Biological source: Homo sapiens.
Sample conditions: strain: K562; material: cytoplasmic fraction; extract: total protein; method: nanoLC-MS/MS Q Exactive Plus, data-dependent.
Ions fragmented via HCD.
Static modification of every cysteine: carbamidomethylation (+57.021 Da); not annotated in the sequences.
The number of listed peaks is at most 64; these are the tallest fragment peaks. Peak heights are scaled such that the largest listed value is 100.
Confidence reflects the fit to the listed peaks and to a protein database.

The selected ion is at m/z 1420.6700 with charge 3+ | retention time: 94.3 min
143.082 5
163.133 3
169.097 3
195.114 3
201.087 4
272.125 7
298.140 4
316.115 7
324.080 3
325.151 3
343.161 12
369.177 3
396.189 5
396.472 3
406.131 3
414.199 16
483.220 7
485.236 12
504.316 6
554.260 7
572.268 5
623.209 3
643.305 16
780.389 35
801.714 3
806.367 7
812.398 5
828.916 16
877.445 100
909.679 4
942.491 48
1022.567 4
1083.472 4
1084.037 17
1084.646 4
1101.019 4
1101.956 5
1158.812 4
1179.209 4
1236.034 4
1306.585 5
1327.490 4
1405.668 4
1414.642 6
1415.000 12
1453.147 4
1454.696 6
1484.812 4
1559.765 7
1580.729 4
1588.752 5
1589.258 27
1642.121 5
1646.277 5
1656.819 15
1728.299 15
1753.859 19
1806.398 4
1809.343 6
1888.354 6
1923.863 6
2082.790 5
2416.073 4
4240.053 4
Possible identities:
  AAEAAASAYYNPGN(+0.98)PHNVYMPTSQPPPPPYYPPEDKKTQ (confidence 80%)
  AAEAAASAYYNPGNPHN(+0.98)VYMPTSQPPPPPYYPPEDKKTQ (confidence 10%)
Same sequence; the site is what is uncertain.
Ions assigned under the best match: y4 = 504.316; y8 = 942.491; y13 = 1559.765; y13 2+ = 780.389; y14 +P = 1656.819; y14 2+ = 828.916; y15 2+ +P = 877.445; y19 2+ = 1084.037; y25 2+ = 1454.696; y28 2+ +PGN(+0.98) = 1589.258; y29 2+ +N = 1646.277; y31 2+ +YY = 1809.343; y33 2+ +SA = 1888.354; b2 +AA = 143.082; b3 +E = 272.125; b4 +A = 343.161; b5 +A = 414.199; b6 +A = 485.236; b7 +S = 572.268; b8 +A = 643.305; b9 +Y = 806.367; b11 +YN = 1083.472; y28-NH3 2+ = 1580.729; b4-H2O = 325.151; b5-H2O = 396.189; b7-H2O = 554.260; precursor-H2O 3+ = 1414.642; precursor-NH3 3+ = 1415.000; int PP = 195.114; int AE = 201.087